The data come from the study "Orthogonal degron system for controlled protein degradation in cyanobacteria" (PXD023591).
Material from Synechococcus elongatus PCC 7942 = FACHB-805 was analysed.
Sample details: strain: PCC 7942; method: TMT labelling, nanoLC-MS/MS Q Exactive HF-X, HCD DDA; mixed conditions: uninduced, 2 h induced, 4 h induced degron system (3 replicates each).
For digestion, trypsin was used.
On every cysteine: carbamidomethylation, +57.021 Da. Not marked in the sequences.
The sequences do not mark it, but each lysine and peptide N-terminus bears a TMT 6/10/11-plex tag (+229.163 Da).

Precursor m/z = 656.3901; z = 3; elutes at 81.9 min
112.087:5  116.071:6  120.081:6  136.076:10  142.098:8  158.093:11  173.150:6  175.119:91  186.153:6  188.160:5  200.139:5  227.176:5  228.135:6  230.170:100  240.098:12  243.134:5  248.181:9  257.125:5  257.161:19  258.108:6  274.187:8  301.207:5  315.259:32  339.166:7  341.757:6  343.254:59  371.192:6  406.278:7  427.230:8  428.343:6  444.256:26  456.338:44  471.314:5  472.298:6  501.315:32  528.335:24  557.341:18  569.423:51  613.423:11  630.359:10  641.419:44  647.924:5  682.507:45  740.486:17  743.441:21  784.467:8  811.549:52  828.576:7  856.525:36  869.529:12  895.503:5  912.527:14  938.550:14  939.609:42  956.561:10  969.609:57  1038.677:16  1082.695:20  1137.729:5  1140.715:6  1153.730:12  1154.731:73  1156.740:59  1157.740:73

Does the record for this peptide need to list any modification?
No, none to report.

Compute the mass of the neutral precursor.
1966.148 Da, found by subtracting 1.00728 from the m/z and multiplying the difference by 3.

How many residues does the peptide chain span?
It has 17 residues.

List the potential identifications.
#1 AGLGLVESVQQVLPTAR, high

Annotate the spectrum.
112.087 is imm. R-NH3, 158.093 is y1-NH3, 175.119 is y1, 228.135 is int GLG, 230.170 is intact tag, 301.207 is b1, 427.230 is y4-NH3, 444.256 is y4, 471.314 is b3, 528.335 is b4, 557.341 is y5, 613.423 is a5, 641.419 is b5, 740.486 is b6, 784.467 is y7, 869.529 is b7, 895.503 is y8-NH3, 912.527 is y8, 938.550 is b8-H2O, 956.561 is b8
Likely also present: LLLLEQVVR (2+, m/z 656.43): 274.187 is y2, 456.338 is b2, 501.315 is y4, 569.423 is b3, 630.359 is y5, 682.507 is b4, 743.441 is y6, 811.549 is b5, 856.525 is y7, 939.609 is b6, 969.609 is y8, 1038.677 is b7